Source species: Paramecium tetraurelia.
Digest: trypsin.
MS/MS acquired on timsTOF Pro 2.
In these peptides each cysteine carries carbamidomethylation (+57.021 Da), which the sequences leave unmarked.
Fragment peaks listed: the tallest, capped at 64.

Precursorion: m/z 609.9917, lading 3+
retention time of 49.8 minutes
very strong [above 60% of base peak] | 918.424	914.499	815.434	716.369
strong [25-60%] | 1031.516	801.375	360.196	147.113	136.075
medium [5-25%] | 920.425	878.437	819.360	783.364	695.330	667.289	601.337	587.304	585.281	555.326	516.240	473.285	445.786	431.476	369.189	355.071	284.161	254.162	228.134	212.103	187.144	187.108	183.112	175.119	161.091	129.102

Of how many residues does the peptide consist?
Residues: 16.

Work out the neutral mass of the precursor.
M = (m/z − 1.00728) × 3 = 1826.953 Da.

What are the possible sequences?
LNTETNQIVVDQIGQR
Certainty: 0.99
Competing matches: none close

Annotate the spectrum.
y1 = 175.119, b2 = 228.134, y3 = 360.196, y4 = 473.285, y5 = 601.337, y6 = 716.369, b7-H2O = 783.364, b7 = 801.375, y7 = 815.434, y8 = 914.499

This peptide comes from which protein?
ADF-H domain-containing protein (GSPATT00029602001, A0BKA4), residues 31 to 46.

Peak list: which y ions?
y1, y3, y4, y5, y6, y7 and y8.

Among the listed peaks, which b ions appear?
b2 and b7.